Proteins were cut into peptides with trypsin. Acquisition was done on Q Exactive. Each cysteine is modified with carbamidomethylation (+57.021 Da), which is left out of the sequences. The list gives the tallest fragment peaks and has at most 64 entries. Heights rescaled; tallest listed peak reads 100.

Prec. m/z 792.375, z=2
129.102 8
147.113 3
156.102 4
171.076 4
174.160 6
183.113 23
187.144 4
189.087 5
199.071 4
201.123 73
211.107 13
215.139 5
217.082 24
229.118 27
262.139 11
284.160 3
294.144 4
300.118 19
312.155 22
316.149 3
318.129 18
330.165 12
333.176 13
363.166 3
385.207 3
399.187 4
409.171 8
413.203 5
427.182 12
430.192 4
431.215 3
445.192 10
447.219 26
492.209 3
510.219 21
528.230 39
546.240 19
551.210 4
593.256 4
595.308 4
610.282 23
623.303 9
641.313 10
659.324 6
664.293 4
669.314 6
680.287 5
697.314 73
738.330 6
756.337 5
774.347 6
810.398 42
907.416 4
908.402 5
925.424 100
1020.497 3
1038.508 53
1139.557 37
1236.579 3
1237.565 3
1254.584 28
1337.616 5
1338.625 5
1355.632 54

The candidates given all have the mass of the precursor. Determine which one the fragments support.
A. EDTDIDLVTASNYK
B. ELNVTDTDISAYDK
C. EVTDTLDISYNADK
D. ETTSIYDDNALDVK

The answer is EVTDTLDISYNADK, option C. In terms of matched b and y ions, the counts are 1 for A, 2 for B, 18 for C and 1 for D.

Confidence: high, 99%
Peak identities: 147.113 is y1 | 262.139 is y2 | 333.176 is y3 | 447.219 is y4 | 610.282 is y5 | 697.314 is y6 | 810.398 is y7 | 925.424 is y8 | 1038.508 is y9 | 1139.557 is y10 | 1254.584 is y11 | 1355.632 is y12 | 229.118 is b2 | 330.165 is b3 | 445.192 is b4 | 546.240 is b5 | 659.324 is b6 | 774.347 is b7 | 129.102 is y1-H2O | 316.149 is y3-NH3 | 430.192 is y4-NH3 | 593.256 is y5-NH3 | 680.287 is y6-NH3 | 907.416 is y8-H2O | 908.402 is y8-NH3 | 1020.497 is y9-H2O | 1236.579 is y11-H2O | 1237.565 is y11-NH3 | 1337.616 is y12-H2O | 669.314 is y12-H2O++ | 211.107 is b2-H2O | 312.155 is b3-H2O | 427.182 is b4-H2O | 528.230 is b5-H2O | 641.313 is b6-H2O | 756.337 is b7-H2O | 201.123 is a2 | 187.144 is internal TL-CO | 189.087 is internal TD-CO | 199.071 is internal TD-H2O | 215.139 is internal TL | 217.082 is internal TD | 300.118 is internal TDT-H2O | 318.129 is internal TDT | 431.215 is internal TDTL | 1338.625 is y12-H2O iso1